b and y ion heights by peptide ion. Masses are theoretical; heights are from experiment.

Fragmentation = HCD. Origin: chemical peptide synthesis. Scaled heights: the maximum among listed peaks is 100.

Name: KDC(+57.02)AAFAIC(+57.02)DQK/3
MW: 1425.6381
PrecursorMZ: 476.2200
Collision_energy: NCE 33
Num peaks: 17
147.113 11 y1
244.129 10 b2
273.621 3 b5++
275.171 24 y2
275.618 3 y4++
332.160 8 y5++
390.198 18 y3
404.160 6 b3
475.197 23 b4
546.234 69 b5
550.229 100 y4
663.313 58 y5
693.302 50 b6
734.350 35 y6
764.340 35 b7
877.424 2 b8
881.419 8 y7

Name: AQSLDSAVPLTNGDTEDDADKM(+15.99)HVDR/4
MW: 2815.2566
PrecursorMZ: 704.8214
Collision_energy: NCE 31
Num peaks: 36
175.119 24 y1
200.103 37 b2
287.135 11 b3
290.146 6 y2
306.148 1 y7+++
337.158 4 y5++
389.214 5 y3
400.219 4 b4
401.205 5 y6++
494.237 7 y8++
515.246 7 b5
526.273 11 y4
551.751 7 y9++
602.278 7 b6
612.255 2 y16+++
673.309 37 y5
673.315 37 b7
673.786 6 y11++
682.301 100 y18+++
715.324 7 y19+++
724.310 21 y12++
772.384 19 b8
781.823 11 y13++
801.404 9 y6
810.334 29 y14++
867.355 30 y15++
916.431 4 y7
917.879 59 y16++
974.421 17 y17++
987.468 7 y8
1022.947 74 y18++
1072.482 3 y19++
1072.485 3 b21++
1102.495 6 y9
1217.521 4 y10
1447.612 4 y12

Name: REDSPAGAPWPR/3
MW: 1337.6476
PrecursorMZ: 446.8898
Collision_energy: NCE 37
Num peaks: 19
175.119 30 y1
244.609 2 b4++
272.172 57 y2
278.156 28 y4++
286.151 4 b2
293.135 9 b5++
328.654 2 b6++
357.164 1 b7++
401.178 45 b3
458.251 27 y3
488.210 100 b4
555.304 93 y4
585.263 2 b5
626.341 4 y5
656.300 9 b6
683.362 32 y6
713.321 58 b7
754.399 8 y7
784.358 6 b8

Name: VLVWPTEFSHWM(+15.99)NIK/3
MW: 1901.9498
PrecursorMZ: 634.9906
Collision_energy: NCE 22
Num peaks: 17
147.113 2 y1
213.160 54 b2
260.197 1 y2
312.228 18 b3
498.307 7 b4
521.275 1 y4
654.806 2 y10++
703.332 100 y11++
707.354 1 y5
765.366 1 b12++
796.372 87 y12++
844.413 1 y6
845.906 94 y13++
902.448 9 y14++
931.445 1 y7
1078.514 1 y8
1405.657 1 y11

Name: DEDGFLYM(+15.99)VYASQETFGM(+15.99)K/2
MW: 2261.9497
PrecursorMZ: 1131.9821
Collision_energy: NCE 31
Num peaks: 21
147.113 10 y1
245.077 30 b2
294.148 8 y2
351.170 37 y3
360.104 13 b3
417.125 32 b4
498.238 21 y4
564.194 39 b5
599.286 36 y5
677.278 28 b6
728.328 21 y6
840.341 12 b7
856.387 15 y7
943.419 58 y8
987.376 15 b8
1014.456 61 y9
1177.519 100 y10
1276.588 46 y11
1423.623 34 y12
1586.687 41 y13
1699.771 15 y14

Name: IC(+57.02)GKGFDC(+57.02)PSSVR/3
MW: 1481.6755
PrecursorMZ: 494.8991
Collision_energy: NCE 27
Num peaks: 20
175.119 2 y1
273.156 16 y5++
274.122 7 b2
353.171 4 y6++
361.219 4 y3
389.681 3 b7++
448.251 8 y4
459.238 1 b4
469.697 5 b8++
545.304 44 y5
576.777 6 y10++
605.288 47 y11++
663.328 2 b6
685.303 100 y12++
705.335 11 y6
778.355 4 b7
820.362 4 y7
938.386 5 b8
967.430 2 y8
1024.452 11 y9

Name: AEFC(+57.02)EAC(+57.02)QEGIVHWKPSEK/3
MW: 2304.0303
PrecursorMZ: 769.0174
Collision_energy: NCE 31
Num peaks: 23
147.113 19 y1
201.087 74 b2
276.155 7 y2
348.155 12 b3
363.187 13 y3
456.240 10 y7++
460.240 100 y4
505.775 4 y8++
508.186 10 b4
588.335 28 y5
590.827 11 y10++
655.349 7 y11++
719.378 13 y12++
774.414 26 y6
799.393 47 y13++
834.912 72 y14++
899.433 67 y15++
911.473 39 y7
979.448 54 y16++
1010.542 23 y8
1052.983 45 y17++
1180.647 16 y10
1309.690 10 y11

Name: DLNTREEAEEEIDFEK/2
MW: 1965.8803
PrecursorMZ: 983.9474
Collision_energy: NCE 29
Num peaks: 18
147.113 96 y1
229.118 30 b2
276.155 77 y2
423.224 86 y3
538.251 97 y4
594.262 22 b10++
651.335 26 y5
658.784 35 b11++
780.377 30 y6
869.892 22 y14++
926.434 100 y15++
929.432 42 b8
1058.475 51 b9
1109.500 25 y9
1187.517 29 b10
1316.560 46 b11
1429.644 28 b12
1544.671 34 b13